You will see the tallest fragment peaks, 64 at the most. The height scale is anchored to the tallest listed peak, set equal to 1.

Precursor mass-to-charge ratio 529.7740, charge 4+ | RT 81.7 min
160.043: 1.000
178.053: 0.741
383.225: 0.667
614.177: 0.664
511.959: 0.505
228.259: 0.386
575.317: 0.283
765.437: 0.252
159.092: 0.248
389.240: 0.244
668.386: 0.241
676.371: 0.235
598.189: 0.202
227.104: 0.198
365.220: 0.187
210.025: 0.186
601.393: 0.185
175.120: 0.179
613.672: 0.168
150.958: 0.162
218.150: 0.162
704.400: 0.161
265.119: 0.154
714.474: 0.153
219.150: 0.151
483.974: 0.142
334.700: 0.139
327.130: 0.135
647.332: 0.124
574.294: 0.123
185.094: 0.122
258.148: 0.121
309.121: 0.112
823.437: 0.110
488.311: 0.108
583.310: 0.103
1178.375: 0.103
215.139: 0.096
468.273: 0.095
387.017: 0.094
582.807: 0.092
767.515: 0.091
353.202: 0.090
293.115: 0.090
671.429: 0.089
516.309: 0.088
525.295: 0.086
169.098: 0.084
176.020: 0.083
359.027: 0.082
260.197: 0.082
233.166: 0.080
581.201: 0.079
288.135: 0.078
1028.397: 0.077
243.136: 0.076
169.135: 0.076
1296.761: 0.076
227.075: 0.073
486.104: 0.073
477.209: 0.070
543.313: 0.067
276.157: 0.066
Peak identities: {"276.16": "y2 +EK", "389.24": "y3 +L", "575.32": "y4 +W", "676.37": "y5 +T", "823.44": "y6 +F", "468.27": "b8^2", "525.30": "b9^2 +N", "582.81": "b10^2 +D", "647.33": "b11^2 +E", "258.15": "y2-18", "353.20": "b6-17^2", "574.29": "b10-17^2", "159.09": "imm W", "583.31": "b10^2 iso1"}
Sequences that fit:
1) KTEIIHVNNDEFTWLEK [confident]
Modifications: none | Calculated mass: 2115.0637 Da | Intensity explained: 18% | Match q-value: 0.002 | Measured neutral mass: 2115.067 Da | Stretches of unproven order: K1-N8, E16-K17

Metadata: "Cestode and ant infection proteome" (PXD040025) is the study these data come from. The sample was obtained from Temnothorax nylanderi. Proteolytic enzyme: trypsin. Mass spectrometer: Q Exactive HF. Fragmentation method: HCD.